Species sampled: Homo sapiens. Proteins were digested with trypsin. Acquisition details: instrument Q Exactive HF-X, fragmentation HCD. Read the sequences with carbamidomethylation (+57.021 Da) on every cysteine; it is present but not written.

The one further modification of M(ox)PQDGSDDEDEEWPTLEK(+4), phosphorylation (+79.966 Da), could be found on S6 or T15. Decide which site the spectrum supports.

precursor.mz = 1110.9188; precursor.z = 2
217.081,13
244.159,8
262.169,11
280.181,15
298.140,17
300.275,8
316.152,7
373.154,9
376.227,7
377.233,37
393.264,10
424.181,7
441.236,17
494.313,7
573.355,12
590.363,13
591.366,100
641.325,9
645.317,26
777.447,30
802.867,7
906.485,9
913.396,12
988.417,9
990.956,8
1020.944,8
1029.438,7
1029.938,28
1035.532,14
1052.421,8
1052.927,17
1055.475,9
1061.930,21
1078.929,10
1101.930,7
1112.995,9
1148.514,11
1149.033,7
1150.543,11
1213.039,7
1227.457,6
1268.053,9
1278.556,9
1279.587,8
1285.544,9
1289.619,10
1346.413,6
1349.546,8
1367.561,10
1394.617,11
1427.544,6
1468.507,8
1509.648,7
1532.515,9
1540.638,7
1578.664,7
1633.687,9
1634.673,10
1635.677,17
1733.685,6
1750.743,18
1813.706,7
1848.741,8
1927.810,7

y5 at 591.366, y6 at 777.447 and y8 at 1035.532 can be explained by S6 but not by T15. Site: S6. Peptide: M(ox)PQDGS(ph)DDEDEEWPTLEK(+4).

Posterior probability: 90%
Ion assignments: y2-H2O 262.169; y2 280.181; b3 373.154; y3 393.264; b4-CH4SO 424.181; int(PTLE) 441.236; y4 494.313; y5-H2O 573.355; y5 591.366; y6 777.447; y7 906.485; y17-H3PO4++ 988.417; y8 1035.532; prec-H3PO4++ 1061.930; prec-CH4SO++ 1078.929; prec-H2O++ 1101.930; y9 1150.543; y10 1279.587; b12-H3PO4 1346.413; y11 1394.617; y12 1509.648; b13-H3PO4 1532.515; y13-H3PO4 1578.664; y14-H3PO4 1635.677; y14 1733.685; y15-H3PO4 1750.743